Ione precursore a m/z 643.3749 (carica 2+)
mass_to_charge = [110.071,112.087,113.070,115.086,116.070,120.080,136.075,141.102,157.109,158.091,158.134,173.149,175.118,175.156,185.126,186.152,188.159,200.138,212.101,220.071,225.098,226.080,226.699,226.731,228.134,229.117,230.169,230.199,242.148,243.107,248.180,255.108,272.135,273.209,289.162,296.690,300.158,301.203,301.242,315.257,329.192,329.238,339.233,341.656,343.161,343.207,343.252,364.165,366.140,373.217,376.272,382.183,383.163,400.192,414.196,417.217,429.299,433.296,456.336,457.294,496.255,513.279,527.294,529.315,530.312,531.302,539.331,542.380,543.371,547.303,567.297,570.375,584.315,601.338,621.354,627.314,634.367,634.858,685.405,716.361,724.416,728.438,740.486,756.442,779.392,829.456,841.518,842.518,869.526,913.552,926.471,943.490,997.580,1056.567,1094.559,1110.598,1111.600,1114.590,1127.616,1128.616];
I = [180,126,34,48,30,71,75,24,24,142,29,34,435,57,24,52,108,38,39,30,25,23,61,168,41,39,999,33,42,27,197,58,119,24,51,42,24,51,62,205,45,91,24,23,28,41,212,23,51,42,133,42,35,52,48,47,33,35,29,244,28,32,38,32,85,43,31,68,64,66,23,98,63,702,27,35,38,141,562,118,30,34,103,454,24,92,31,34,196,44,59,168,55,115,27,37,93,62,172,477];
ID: [TMT6plex]-LNIDALQNR
Reliability: 0.99
Modified residues: a TMT 6/10/11-plex tag on the N-terminus
Elemental formula: C52[13C]4H97N16[15N]O17
Calculated mass: 1284.7353 Da
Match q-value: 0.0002
Interpreted peaks:
  112.087 Imm-R-17
  157.109 y1-18
  158.091 y1-17
  175.118 y1
  185.126 internal AL
  200.138 internal NI-28
  228.134 internal NI
  229.117 internal ID
  230.169 tag ion
  242.148 internal LQ
  243.107 internal QN
  272.135 y2-17
  289.162 y2
  300.158 internal IDA
  315.257 a1
  343.161 internal NID
  343.252 b1
  400.192 y3-17
  414.196 internal NIDA
  417.217 y3
  429.299 a2
  457.294 b2
  513.279 y4-17
  542.380 a3
  570.375 b3
  584.315 y5-17
  601.338 y5
  634.367 precursor-18(2+)
  634.858 precursor-17(2+)
  685.405 b4
  716.361 y6
  728.438 a5
  756.442 b5
  829.456 y7
  841.518 a6
  842.518 a6 iso1
  869.526 b6
  926.471 y8-17
  943.490 y8
  997.580 b7

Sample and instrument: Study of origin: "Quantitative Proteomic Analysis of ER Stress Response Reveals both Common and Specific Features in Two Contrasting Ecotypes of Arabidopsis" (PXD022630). organism=Arabidopsis thaliana. Protein cleavage by trypsin. Acquisition details: instrument Q Exactive, fragmentation HCD.